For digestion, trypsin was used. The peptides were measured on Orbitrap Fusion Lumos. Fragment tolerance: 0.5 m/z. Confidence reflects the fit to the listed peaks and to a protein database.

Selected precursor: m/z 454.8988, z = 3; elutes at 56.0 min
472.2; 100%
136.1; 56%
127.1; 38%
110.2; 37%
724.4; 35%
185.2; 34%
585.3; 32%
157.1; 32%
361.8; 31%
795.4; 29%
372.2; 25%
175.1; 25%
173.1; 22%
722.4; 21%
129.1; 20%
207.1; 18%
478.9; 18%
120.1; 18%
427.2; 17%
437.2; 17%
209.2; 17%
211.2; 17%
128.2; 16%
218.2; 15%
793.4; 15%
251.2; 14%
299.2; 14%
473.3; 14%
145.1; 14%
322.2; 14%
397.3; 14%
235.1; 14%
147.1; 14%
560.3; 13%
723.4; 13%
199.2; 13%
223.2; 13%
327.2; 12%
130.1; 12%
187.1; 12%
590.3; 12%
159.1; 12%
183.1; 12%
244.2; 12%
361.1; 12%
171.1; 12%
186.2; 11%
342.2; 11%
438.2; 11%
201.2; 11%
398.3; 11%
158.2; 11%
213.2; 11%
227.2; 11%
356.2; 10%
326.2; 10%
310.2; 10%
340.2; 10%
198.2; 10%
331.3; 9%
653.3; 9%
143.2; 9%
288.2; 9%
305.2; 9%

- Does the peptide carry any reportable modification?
  No reportable modification.

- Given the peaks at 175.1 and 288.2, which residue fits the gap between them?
  The difference is 113.1, which corresponds to leucine or isoleucine (L/I), residue mass 113.1.

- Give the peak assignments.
  175.1  y1 +R
288.2  y2 +L
472.2  y4 +PS
585.3  y5 +I
722.4  y6 +H
361.8  y6(2+)
793.4  y7 +A
397.3  y7(2+)
478.9  y8(2+) +Y
560.3  y9(2+) +Y
653.3  y11(2+) +DA
173.1  b2 +GD
157.1  y1-H2O
145.1  a2
110.2  Imm-H
136.1  Imm-Y
473.3  y4+i

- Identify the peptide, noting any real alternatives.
  GDAYYAHIPSLR [99%]

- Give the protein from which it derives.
  Uncharacterized protein (SPN3US_0036, G5DEC9), residues 51 to 62.

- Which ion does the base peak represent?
  m/z 472.2 corresponds to y4, i.e. the last 4 residues (PSLR), charge 1+.

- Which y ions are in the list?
  y1, y2, y4, y5, y6, y7, y8, y9 and y11.

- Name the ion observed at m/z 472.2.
  The identity of the m/z 472.2 peak is y4: the last 4 residues (PSLR), charge 1+.